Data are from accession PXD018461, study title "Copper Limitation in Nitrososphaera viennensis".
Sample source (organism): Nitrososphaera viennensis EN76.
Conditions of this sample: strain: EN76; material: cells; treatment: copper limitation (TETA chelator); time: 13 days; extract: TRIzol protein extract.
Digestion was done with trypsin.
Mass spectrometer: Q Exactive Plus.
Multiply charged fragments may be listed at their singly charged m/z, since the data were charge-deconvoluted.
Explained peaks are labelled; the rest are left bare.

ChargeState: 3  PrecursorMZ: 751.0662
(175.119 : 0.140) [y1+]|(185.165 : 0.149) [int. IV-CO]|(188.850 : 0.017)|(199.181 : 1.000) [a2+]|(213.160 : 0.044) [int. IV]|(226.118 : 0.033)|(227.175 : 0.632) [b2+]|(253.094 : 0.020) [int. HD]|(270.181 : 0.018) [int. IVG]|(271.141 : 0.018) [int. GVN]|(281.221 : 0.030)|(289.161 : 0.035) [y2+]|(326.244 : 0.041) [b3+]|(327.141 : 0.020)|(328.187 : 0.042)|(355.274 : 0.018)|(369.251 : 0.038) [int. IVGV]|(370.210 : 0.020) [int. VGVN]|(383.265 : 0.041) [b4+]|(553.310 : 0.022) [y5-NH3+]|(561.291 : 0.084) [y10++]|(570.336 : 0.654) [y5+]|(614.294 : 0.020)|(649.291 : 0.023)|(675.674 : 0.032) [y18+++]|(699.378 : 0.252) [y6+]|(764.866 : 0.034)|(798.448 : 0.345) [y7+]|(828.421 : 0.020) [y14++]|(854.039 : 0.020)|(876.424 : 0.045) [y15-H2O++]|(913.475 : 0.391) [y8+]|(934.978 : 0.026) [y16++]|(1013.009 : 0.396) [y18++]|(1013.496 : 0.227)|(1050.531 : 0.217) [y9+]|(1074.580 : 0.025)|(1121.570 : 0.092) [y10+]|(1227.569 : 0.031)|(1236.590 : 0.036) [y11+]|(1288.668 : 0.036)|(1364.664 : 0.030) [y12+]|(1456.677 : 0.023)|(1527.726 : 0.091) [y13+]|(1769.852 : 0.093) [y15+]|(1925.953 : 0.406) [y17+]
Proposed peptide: IIVGVNKYQDAHDVEPALNR
Estimated probability: 0.99
Molecular formula: C99H159N29O31 | Precursor mass error: +0.5 ppm | Bond coverage: 16 of 19 | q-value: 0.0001 | Neutral mass: 2250.177 Da